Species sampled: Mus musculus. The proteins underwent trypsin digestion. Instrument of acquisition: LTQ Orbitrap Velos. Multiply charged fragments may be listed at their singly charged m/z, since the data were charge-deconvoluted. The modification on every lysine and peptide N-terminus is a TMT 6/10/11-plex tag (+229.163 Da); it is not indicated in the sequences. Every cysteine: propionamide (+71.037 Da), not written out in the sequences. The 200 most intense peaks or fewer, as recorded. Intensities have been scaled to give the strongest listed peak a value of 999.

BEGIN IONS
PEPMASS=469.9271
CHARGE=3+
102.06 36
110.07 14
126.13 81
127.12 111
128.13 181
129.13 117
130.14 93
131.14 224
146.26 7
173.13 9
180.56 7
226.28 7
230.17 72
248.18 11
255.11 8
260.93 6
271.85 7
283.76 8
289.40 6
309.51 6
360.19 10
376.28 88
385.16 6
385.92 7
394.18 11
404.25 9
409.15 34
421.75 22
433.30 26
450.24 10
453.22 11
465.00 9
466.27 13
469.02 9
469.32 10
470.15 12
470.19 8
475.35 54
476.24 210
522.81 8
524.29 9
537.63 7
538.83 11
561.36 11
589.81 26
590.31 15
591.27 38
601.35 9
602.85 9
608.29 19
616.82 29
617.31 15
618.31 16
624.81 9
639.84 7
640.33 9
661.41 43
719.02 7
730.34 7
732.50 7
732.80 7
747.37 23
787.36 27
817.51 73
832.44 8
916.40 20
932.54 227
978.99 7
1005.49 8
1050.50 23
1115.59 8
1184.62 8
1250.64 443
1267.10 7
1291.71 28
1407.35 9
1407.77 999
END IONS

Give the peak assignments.
ion	m/z
y1 +K	376.28
y2 +V	475.35
y4 +GE	661.41
y5 +R	817.51
y6 +D	932.54
y7^2 +D	524.29
b2 +MD	476.24
b3 +D	591.27
b4 +R	747.37
b4-NH3	730.34
b5-NH3	787.36
b5-NH3^2	394.18
b6-NH3	916.40
parent	1407.77
immonium E	102.06
cleaved tag	230.17
reporter	126.13
reporter	127.12
reporter	128.13
reporter	129.13
reporter	130.14
reporter	131.14

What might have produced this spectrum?
  MDDRGEVK - confident